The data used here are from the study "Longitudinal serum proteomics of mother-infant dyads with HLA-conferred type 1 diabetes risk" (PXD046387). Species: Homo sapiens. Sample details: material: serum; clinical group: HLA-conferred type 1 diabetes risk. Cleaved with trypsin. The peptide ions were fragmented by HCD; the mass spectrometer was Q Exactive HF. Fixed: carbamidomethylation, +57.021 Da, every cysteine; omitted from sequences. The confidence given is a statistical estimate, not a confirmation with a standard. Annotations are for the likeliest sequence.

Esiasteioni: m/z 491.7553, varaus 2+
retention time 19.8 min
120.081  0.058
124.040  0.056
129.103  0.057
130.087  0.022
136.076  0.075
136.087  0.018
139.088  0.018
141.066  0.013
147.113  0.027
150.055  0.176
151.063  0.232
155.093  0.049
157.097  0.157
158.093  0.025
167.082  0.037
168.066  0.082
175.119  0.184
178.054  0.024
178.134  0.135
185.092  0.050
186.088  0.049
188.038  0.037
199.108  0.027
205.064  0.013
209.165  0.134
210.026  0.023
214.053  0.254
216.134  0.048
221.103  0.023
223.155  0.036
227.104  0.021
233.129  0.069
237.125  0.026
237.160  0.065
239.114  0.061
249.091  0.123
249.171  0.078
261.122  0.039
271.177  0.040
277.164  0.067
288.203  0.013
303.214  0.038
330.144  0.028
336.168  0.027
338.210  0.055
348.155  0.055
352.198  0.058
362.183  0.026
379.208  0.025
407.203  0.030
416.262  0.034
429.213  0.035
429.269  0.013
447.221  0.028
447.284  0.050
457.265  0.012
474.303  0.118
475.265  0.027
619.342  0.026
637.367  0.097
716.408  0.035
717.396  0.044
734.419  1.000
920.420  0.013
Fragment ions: y1 +R 175.119 | y2 +I 288.203 | y4 +SV 474.303 | y5 +Y 637.367 | y6 +P 734.419 | b2 +TM(ox) 249.091 | y1-NH3 158.093 | y2-NH3 271.177 | y6-H2O 716.408 | y6-NH3 717.396 | b2-CH4SO 185.092 | int. PYS-H2O 330.144 | int. PYS 348.155 | int. PYSV 447.221 | immonium Y 136.076
Leading candidate: TM(ox)PYSVIR (confidence 99%)
Formula: C43H71N11O13S | Monoisotopic mass: 981.4954 Da | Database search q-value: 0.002 | Neutral mass: 981.496 Da | Termini: one end was not made by the enzyme | Residues whose order the peaks leave open: T1-M2, S5-V6